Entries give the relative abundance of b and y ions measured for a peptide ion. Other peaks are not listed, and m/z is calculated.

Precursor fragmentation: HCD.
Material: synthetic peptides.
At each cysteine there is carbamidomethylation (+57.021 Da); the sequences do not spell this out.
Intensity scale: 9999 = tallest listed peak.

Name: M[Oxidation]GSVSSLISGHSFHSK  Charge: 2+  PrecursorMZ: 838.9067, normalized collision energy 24
> [205.064, 2400] <b2+>
> [234.145, 1899] <y2+>
> [292.096, 1800] <b3+>
> [371.204, 1899] <y3+>
> [391.165, 1200] <b4+>
> [478.197, 1200] <b5+>
> [518.272, 1100] <y4+>
> [605.304, 2900] <y5+>
> [643.828, 900] <y12++>
> [678.313, 1300] <b7+>
> [693.362, 1000] <y13++>
> [722.338, 3000] <b14++>
> [736.878, 1300] <y14++>
> [742.363, 1800] <y6+>
> [765.854, 2099] <b15++>
> [791.397, 1999] <b8+>
> [799.385, 4299] <y7+>
> [878.429, 700] <b9+>
> [886.417, 9999] <y8+>
> [999.501, 5698] <y9+>
> [1072.509, 1700] <b11+>
> [1112.585, 2600] <y10+>
> [1159.541, 700] <b12+>
> [1199.617, 4099] <y11+>
> [1286.649, 6601] <y12+>
> [1306.610, 900] <b13+>
> [1385.717, 1500] <y13+>
> [1443.669, 1200] <b14+>

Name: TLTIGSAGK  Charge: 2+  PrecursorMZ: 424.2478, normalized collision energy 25
> [204.134, 300] <y2+>
> [215.139, 3501] <b2+>
> [275.171, 200] <y3+>
> [316.187, 600] <b3+>
> [317.182, 200] <y7++>
> [362.203, 300] <y4+>
> [419.225, 2600] <y5+>
> [532.309, 1700] <y6+>
> [633.357, 9999] <y7+>
> [746.441, 200] <y8+>

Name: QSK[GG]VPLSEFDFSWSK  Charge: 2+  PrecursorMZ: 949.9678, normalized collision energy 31
> [147.113, 300] <y1+>
> [216.098, 200] <b2+>
> [234.145, 800] <y2+>
> [420.224, 700] <y3+>
> [458.236, 1700] <b3+>
> [507.256, 900] <y4+>
> [557.304, 1300] <b4+>
> [654.325, 1300] <y5+>
> [671.819, 300] <y11++>
> [769.352, 600] <y6+>
> [916.420, 700] <y7+>
> [1045.463, 500] <y8+>
> [1132.495, 1300] <y9+>
> [1245.579, 400] <y10+>
> [1342.631, 9999] <y11+>
> [1441.700, 800] <y12+>

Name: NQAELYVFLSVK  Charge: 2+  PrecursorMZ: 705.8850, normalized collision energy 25
> [147.113, 500] <y1+>
> [243.109, 9999] <b2+>
> [246.181, 400] <y2+>
> [314.146, 3601] <b3+>
> [333.213, 1800] <y3+>
> [443.188, 2600] <b4+>
> [446.297, 900] <y4+>
> [556.273, 1000] <b5+>
> [593.366, 2400] <y5+>
> [648.864, 500] <y11++>
> [692.434, 2700] <y6+>
> [719.336, 500] <b6+>
> [818.404, 500] <b7+>
> [855.497, 5097] <y7+>
> [965.473, 200] <b8+>
> [968.582, 3999] <y8+>
> [1078.557, 200] <b9+>
> [1097.624, 5400] <y9+>
> [1168.661, 9701] <y10+>

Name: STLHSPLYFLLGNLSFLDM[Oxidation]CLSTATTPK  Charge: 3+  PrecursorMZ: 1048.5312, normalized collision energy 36
> [147.113, 2600] <y1+>
> [244.166, 9999] <y2+>
> [345.213, 2900] <y3+>
> [439.230, 2900] <b4+>
> [446.261, 1200] <y4+>
> [450.235, 1200] <b8++>
> [517.298, 1999] <y5+>
> [523.769, 1700] <b9++>
> [526.262, 7499] <b5+>
> [580.311, 1200] <b10++>
> [618.346, 1999] <y6+>
> [623.315, 500] <b6+>
> [705.378, 3401] <y7+>
> [722.385, 600] <b13++>
> [736.399, 3000] <b7+>
> [778.927, 400] <b14++>
> [818.462, 1899] <y8+>
> [899.462, 5000] <b8+>
> [978.492, 1300] <y9+>
> [1046.531, 7997] <b9+>
> [1125.528, 700] <y10+>
> [1159.615, 4799] <b10+>
> [1240.555, 800] <y11+>
> [1272.699, 1300] <b11+>
> [1329.720, 800] <b12+>
> [1353.639, 400] <y12+>
> [1443.763, 900] <b13+>
> [1587.739, 300] <y14+>

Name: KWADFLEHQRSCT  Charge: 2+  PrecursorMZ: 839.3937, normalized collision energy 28
> [120.066, 700] <y1+>
> [315.182, 1100] <b2+>
> [386.219, 1400] <b3+>
> [501.246, 3601] <b4+>
> [523.229, 1800] <y4+>
> [589.275, 1200] <y9++>
> [646.788, 900] <y10++>
> [648.314, 1100] <b5+>
> [651.288, 2400] <y5+>
> [656.333, 1500] <b10++>
> [682.307, 3899] <y11++>
> [699.849, 900] <b11++>
> [761.398, 1800] <b6+>
> [775.346, 9999] <y12++>
> [779.865, 5000] <b12++>
> [788.347, 7099] <y6+>
> [890.441, 2300] <b7+>
> [917.389, 4899] <y7+>
> [1027.500, 1600] <b8+>
> [1030.474, 3798] <y8+>
> [1155.558, 800] <b9+>
> [1177.542, 4899] <y9+>
> [1292.569, 2199] <y10+>
> [1363.606, 3798] <y11+>
> [1549.685, 900] <y12+>

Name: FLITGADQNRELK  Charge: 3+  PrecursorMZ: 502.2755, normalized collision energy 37
> [147.113, 4699] <y1+>
> [260.197, 3601] <y2+>
> [261.160, 6699] <b2+>
> [389.239, 400] <y3+>
> [394.225, 1300] <y6++>
> [451.738, 1300] <y7++>
> [487.257, 1899] <y8++>
> [515.767, 5800] <y9++>
> [545.341, 700] <y4+>
> [566.291, 9999] <y10++>
> [622.833, 2700] <y11++>
> [659.383, 2500] <y5+>
> [679.375, 200] <y12++>
> [787.442, 4599] <y6+>
> [902.469, 5497] <y7+>
> [973.506, 2099] <y8+>
> [1030.528, 7597] <y9+>
> [1116.580, 200] <b10+>
> [1131.575, 4799] <y10+>

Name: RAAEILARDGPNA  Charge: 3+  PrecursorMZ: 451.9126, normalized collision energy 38
> [214.616, 200] <b4++>
> [228.146, 1100] <b2+>
> [299.183, 500] <b3+>
> [301.151, 300] <y3+>
> [428.225, 9999] <b4+>
> [441.269, 900] <b8++>
> [498.783, 5200] <b9++>
> [527.294, 8300] <b10++>
> [541.309, 5400] <b5+>
> [599.315, 400] <y12++>
> [629.300, 300] <y6+>
> [632.841, 1500] <b12++>
> [654.393, 1100] <b6+>
> [700.337, 800] <y7+>
> [725.430, 300] <b7+>
> [813.421, 300] <y8+>

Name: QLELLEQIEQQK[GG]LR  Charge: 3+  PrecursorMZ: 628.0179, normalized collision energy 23
> [175.119, 1200] <y1+>
> [242.150, 1500] <b2+>
> [265.674, 100] <y3++>
> [288.203, 1200] <y2+>
> [329.703, 200] <y4++>
> [371.193, 1200] <b3+>
> [393.733, 800] <y5++>
> [458.254, 1600] <y6++>
> [484.277, 1200] <b4+>
> [514.796, 1600] <y7++>
> [530.341, 1400] <y3+>
> [578.825, 2300] <y8++>
> [597.361, 600] <b5+>
> [643.347, 9101] <y9++>
> [658.399, 1999] <y4+>
> [699.889, 9999] <y10++>
> [726.403, 700] <b6+>
> [756.431, 5097] <y11++>
> [786.458, 2500] <y5+>
> [797.925, 100] <b12++>
> [820.952, 5400] <y12++>
> [854.462, 1400] <b7+>
> [877.494, 600] <y13++>
> [915.501, 2700] <y6+>
> [967.546, 300] <b8+>
> [1028.585, 800] <y7+>
> [1096.589, 200] <b9+>
> [1156.643, 200] <y8+>

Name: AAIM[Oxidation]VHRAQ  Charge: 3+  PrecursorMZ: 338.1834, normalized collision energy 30
> [143.081, 1800] <b2+>
> [147.076, 900] <y1+>
> [218.114, 500] <y2+>
> [256.140, 2500] <y4++>
> [305.675, 1400] <y5++>
> [320.168, 400] <b6++>
> [374.215, 3200] <y3+>
> [379.192, 4499] <y6++>
> [435.734, 1400] <y7++>
> [471.253, 300] <y8++>
> [511.274, 9999] <y4+>
> [610.342, 9701] <y5+>
> [757.377, 3300] <y6+>

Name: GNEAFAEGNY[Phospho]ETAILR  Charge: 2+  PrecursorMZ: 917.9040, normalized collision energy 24
> [172.072, 800] <b2+>
> [175.119, 1200] <y1+>
> [288.203, 1999] <y2+>
> [301.114, 1700] <b3+>
> [372.151, 2600] <b4+>
> [401.287, 1400] <y3+>
> [472.324, 700] <y4+>
> [519.220, 2300] <b5+>
> [573.372, 700] <y5+>
> [590.257, 1999] <b6+>
> [623.279, 200] <y10++>
> [658.798, 800] <y11++>
> [702.414, 900] <y6+>
> [719.299, 2099] <b7+>
> [732.332, 2800] <y12++>
> [767.851, 1600] <y13++>
> [776.321, 200] <b8+>
> [832.372, 900] <y14++>
> [889.393, 600] <y15++>
> [890.364, 500] <b9+>
> [945.444, 1100] <y7+>
> [1059.487, 1500] <y8+>
> [1116.509, 9999] <y9+>
> [1245.551, 4099] <y10+>
> [1316.588, 7597] <y11+>
> [1463.657, 3100] <y12+>
> [1534.694, 400] <y13+>
> [1547.605, 500] <b14+>
> [1660.689, 200] <b15+>

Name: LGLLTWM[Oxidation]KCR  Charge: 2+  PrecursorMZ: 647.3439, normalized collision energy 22
> [175.119, 1899] <y1+>
> [284.197, 7299] <b3+>
> [335.150, 1999] <y2+>
> [397.281, 2700] <b4+>
> [449.207, 3200] <y6++>
> [463.245, 1400] <y3+>
> [498.329, 1500] <b5+>
> [505.749, 7699] <y7++>
> [562.291, 5600] <y8++>
> [590.802, 4799] <y9++>
> [610.280, 3000] <y4+>
> [796.359, 5898] <y5+>
> [897.407, 9999] <y6+>
> [959.538, 1700] <b8+>
> [1010.491, 1800] <y7+>